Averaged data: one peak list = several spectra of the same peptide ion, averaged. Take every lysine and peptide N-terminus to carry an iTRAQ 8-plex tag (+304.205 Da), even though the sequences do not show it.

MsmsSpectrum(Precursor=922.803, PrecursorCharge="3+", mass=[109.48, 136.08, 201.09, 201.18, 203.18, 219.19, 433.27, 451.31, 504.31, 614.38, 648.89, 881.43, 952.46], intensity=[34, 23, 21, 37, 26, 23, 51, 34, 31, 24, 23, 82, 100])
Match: QAFDDAIAELDSLNEESYK
Posterior probability: 0.90
PTMs: only the fixed ones
Formula: C107[13C]14H188N28[15N]2O43
Monoisotopic mass: 2765.3857 Da
Share of listed intensity explained: 72%
Cleavages seen: 6 of 18
Taxon: Arabidopsis thaliana
Ion assignments: 952.46 [b6], 881.43 [b5], 433.27 [b1], 451.31 [y1], 504.31 [b2], 614.38 [y2], 136.08 [immonium Y], 201.09 [internal AE]

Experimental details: Material from Arabidopsis thaliana was analysed. Fragmented using HCD.